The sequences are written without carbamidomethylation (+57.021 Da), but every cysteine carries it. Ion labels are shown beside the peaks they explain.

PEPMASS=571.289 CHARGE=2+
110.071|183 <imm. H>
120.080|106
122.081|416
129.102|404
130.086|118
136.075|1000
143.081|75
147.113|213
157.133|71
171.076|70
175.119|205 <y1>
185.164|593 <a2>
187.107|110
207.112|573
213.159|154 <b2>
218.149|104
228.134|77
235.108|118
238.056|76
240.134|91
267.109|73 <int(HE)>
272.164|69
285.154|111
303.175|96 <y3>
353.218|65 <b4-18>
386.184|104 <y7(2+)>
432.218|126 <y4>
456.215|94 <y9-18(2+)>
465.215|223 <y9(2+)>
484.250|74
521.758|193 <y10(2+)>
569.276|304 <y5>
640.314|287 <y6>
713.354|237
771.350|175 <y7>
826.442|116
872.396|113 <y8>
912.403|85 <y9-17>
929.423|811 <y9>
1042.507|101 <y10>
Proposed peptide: VLGTMAHEAGR - 90%
Modifications: none
Chemical formula: C47H80N16O15S
Monoisotopic mass: 1140.5710 Da
Matched intensity: 49%
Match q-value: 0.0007

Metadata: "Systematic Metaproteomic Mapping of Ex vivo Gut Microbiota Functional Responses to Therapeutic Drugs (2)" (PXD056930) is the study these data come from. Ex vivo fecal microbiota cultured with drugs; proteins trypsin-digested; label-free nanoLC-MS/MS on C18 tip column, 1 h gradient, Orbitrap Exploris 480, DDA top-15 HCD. The sample: organism: human gut metagenome; material: feces (ex vivo cultured gut microbiota). Proteins were subjected to digestion with trypsin. MS2 spectra: HCD, acquired on Orbitrap Exploris 480.